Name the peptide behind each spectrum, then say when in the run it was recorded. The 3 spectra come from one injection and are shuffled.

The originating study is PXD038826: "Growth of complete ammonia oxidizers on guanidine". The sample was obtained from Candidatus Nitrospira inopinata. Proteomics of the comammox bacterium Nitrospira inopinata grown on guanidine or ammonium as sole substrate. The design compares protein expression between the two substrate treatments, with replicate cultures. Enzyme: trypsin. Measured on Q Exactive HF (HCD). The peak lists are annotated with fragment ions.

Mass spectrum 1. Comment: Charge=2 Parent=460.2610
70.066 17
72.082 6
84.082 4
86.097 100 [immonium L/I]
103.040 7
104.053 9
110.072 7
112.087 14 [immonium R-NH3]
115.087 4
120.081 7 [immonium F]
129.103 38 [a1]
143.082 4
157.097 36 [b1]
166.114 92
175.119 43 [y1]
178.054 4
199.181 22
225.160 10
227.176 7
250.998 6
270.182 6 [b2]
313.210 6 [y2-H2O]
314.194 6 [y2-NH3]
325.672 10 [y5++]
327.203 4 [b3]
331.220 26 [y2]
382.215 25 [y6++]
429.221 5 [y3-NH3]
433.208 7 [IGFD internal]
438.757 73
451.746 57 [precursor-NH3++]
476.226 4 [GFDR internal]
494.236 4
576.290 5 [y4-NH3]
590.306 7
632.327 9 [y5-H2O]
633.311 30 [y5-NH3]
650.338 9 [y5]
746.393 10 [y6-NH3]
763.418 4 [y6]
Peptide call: [Carbamyl]-LIGFDRR
Confidence: high
RT: 36.7 min

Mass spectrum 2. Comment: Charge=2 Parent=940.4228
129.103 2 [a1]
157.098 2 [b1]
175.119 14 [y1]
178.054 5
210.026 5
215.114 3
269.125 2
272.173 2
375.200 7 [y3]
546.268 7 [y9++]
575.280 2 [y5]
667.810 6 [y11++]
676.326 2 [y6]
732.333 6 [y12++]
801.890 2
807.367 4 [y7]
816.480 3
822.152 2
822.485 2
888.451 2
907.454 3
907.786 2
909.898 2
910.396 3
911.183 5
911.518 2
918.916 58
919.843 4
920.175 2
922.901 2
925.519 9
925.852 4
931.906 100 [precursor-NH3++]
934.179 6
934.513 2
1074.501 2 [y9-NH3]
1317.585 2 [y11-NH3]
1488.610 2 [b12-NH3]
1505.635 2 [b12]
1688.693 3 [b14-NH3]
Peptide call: [Carbamyl]-LMEENEQRMTAEAER
Confidence: high
RT: 36.3 min

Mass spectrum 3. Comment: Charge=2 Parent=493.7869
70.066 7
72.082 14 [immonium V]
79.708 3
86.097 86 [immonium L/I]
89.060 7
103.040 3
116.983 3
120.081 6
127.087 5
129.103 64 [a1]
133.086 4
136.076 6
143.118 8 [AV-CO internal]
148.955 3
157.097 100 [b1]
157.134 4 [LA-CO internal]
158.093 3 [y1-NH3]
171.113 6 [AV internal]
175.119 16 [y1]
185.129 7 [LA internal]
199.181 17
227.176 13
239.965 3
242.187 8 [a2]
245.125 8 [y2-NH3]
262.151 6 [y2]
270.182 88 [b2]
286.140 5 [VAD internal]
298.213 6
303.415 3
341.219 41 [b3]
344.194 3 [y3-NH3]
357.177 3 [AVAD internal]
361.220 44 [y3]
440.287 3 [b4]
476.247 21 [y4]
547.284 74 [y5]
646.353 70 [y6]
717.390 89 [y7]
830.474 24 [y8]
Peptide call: [Carbamyl]-LLAVADVSR
Confidence: high
RT: 56.6 min